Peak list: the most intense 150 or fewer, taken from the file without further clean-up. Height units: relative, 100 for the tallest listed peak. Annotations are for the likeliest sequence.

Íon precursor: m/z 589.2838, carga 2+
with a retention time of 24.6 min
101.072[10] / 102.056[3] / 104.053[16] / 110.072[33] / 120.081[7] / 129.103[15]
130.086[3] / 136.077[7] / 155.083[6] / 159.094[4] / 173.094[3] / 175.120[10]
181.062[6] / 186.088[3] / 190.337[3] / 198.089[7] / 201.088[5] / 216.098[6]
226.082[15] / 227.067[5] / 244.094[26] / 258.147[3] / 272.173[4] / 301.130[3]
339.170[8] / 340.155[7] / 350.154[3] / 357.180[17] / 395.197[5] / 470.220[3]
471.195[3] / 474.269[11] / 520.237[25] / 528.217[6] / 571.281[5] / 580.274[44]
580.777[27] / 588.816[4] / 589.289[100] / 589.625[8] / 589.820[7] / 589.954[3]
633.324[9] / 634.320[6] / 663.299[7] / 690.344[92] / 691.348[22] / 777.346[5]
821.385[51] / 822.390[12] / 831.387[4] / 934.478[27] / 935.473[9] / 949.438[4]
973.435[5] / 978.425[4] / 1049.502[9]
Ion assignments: a1 = 101.072; imm. E = 102.056; imm. M = 104.053; a2 = 216.098; b2-H2O = 226.082; b2-NH3 = 227.067; b2 = 244.094; b3-H2O = 339.170; b3-NH3 = 340.155; b3 = 357.180; b4-NH3 = 471.195; y4 = 520.237; b5-NH3 = 528.217; precursor-H2O++ = 580.274; precursor-H2O++ isotope = 580.777; y5 = 633.324; y6 = 690.344; y6 isotope = 691.348; y7 = 821.385; y7 isotope = 822.390; y8 = 934.478; y8 isotope = 935.473; y9 = 1049.502
Peptide candidates: {"QDLMGITRED": "very high, 99%"}
Chemical formula: C47H80N14O19S
Calculated mass: 1176.5445 Da
Mass error: +7.3 ppm
Bond coverage: 6 of 9
Neutral mass: 1176.553 Da
Termini: one end was not made by the enzyme

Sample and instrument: The sample under study is from Desulfofundulus sp. TPOSR. Sample conditions: strain: TPOSR (DSM 110707); genome: GCF_011393055.1; material: cells; treatment: lactate (20 mM) as electron donor; time: mid-exponential phase. Protein digestion was performed with trypsin. Precursors were fragmented using HCD; instrument: Orbitrap Exploris 480.